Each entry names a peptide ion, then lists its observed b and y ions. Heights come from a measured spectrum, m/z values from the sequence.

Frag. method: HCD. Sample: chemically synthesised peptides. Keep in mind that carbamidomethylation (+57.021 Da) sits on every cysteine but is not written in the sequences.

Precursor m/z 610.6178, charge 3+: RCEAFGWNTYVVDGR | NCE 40
175.119(3101) = y1
232.140(10000) = y2
317.139(100) = b2
347.167(2200) = y3
446.182(1400) = b3
446.236(3301) = y4
517.219(2200) = b4
545.304(4900) = y5
664.287(2200) = b5
708.367(2500) = y6
721.309(6001) = b6
809.415(1500) = y7
907.388(1500) = b7
923.458(1100) = y8
1021.431(1100) = b8
1122.479(200) = b9

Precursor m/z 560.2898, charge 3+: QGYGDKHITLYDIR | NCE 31
175.119(800) = y1
186.087(400) = b2
288.203(10000) = y2
349.151(200) = b3
403.230(500) = y3
515.788(700) = y8^2
566.293(1801) = y4
579.835(700) = y9^2
665.859(500) = y11^2
679.377(2000) = y5
747.391(800) = y12^2
775.902(700) = y13^2
780.425(5000) = y6
893.509(1500) = y7
1030.568(400) = y8

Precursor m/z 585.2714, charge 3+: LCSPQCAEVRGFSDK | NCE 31
147.113(1700) = y1
262.140(500) = y2
274.122(3101) = b2
349.172(600) = y3
361.154(600) = b3
404.719(600) = y7^2
469.241(100) = y8^2
496.240(100) = y4
504.759(400) = y9^2
553.262(600) = y5
584.774(1000) = y10^2
648.804(1100) = y11^2
697.330(9102) = y12^2
709.363(500) = y6
740.846(10000) = y13^2
808.431(500) = y7
820.861(2100) = y14^2
937.474(500) = y8
1008.511(800) = y9
1168.542(1300) = y10
1296.600(500) = y11
1393.653(100) = y12

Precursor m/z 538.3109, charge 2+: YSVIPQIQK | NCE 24
147.113(400) = y1
251.103(2000) = b2
275.171(300) = y2
307.187(300) = y5^2
350.171(2500) = b3
363.729(200) = y6^2
388.255(200) = y3
413.263(100) = y7^2
463.255(1100) = b4
516.314(200) = y4
613.367(10000) = y5
726.451(3101) = y6
801.451(200) = b7
825.519(2900) = y7
912.551(1600) = y8
929.509(200) = b8

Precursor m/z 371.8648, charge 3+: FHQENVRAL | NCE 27
132.102(2000) = y1
203.139(1100) = y2
207.100(200) = b3^2
229.658(300) = y4^2
271.622(500) = b4^2
285.135(8301) = b2
328.643(400) = b5^2
359.240(10000) = y3
413.193(4500) = b3
456.228(1200) = b7^2
458.309(7500) = y4
491.746(600) = b8^2
542.236(2800) = b4
572.352(2400) = y5
656.279(2000) = b5

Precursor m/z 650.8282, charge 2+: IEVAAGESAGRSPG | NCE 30
173.092(1600) = y2
243.134(10000) = b2
260.124(700) = y3
342.202(3501) = b3
413.239(1600) = b4
416.225(400) = y4
444.712(400) = y10^2
473.247(2200) = y5
484.277(400) = b5
521.270(300) = b11^2
529.765(700) = y12^2
541.298(300) = b6
544.284(1600) = y6
631.316(3701) = y7
670.341(300) = b7
760.358(1801) = y8
817.380(8599) = y9
888.417(7002) = y10
959.454(6499) = y11
1041.532(700) = b11
1058.522(3701) = y12
1128.564(800) = b12
1187.565(600) = y13

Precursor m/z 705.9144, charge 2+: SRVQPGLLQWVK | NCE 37
147.113(3201) = y1
244.140(500) = b2
246.181(2200) = y2
313.174(500) = b6^2
343.209(400) = b3
369.716(1600) = b7^2
426.259(1500) = b8^2
432.261(1000) = y3
471.267(2200) = b4
490.288(500) = b9^2
583.327(500) = b10^2
625.342(2000) = b6
673.403(200) = y5
738.426(5698) = b7
851.510(5298) = b8
940.561(900) = y8
979.568(10000) = b9
1165.648(2100) = b10
1264.716(700) = b11

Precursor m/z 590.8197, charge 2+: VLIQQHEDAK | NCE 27
147.113(1200) = y1
213.160(8599) = b2
218.150(6499) = y2
326.244(1200) = b3
333.177(1000) = y3
428.201(1000) = y7^2
454.302(400) = b4
462.219(1100) = y4
484.743(10000) = y8^2
541.285(5400) = y9^2
599.278(2600) = y5
719.420(600) = b6
727.337(2400) = y6
848.462(500) = b7
855.396(4500) = y7
963.489(3401) = b8
968.480(5898) = y8
1034.526(700) = b9
1081.564(400) = y9

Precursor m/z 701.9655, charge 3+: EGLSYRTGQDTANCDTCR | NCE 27
175.119(1200) = y1
187.071(2400) = b2
300.155(500) = b3
335.150(700) = y2
356.131(1000) = y5^2
387.187(300) = b4
413.153(2000) = y6^2
436.197(2700) = y3
448.671(600) = y7^2
496.743(200) = b9^2
499.195(400) = y8^2
551.224(3601) = y4
554.257(400) = b10^2
604.781(1000) = b11^2
697.321(200) = b13^2
706.352(500) = b6
711.255(6001) = y5
777.336(200) = b14^2
777.823(1899) = y13^2
807.400(300) = b7
825.298(9600) = y6
859.354(3101) = y14^2
864.421(300) = b8
896.335(4700) = y7
902.870(10000) = y15^2
959.413(1801) = y16^2
987.923(1600) = y17^2
992.480(700) = b9
997.383(1400) = y8
1107.506(700) = b10
1112.410(1300) = y9
1208.554(400) = b11
1279.591(800) = b12

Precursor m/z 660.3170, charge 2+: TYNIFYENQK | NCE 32
147.113(513) = y1
265.118(7949) = b2
275.171(1025) = y2
379.161(7178) = b3
389.214(4102) = y3
492.245(769) = b4
518.257(3076) = y4
681.320(5640) = y5
828.389(10000) = y6
941.473(2307) = y7
1055.516(4614) = y8

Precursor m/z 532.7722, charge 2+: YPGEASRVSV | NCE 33
118.086(100) = y1
205.118(300) = y2
261.123(700) = b2
318.145(300) = b3
447.187(200) = b4
451.241(10000) = y9^2
460.288(200) = y4
547.320(1100) = y5
618.357(2600) = y6
747.400(1801) = y7
804.421(9502) = y8
901.474(2600) = y9

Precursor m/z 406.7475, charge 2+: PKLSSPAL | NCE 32
132.102(10000) = y1
203.139(1500) = y2
226.155(4500) = b2
257.155(200) = b5^2
300.192(3000) = y3
305.682(3201) = b6^2
339.239(2300) = b3
341.200(500) = b7^2
387.224(400) = y4
426.271(700) = b4
513.303(5000) = b5
610.356(400) = b6
681.393(4099) = b7
715.435(600) = y7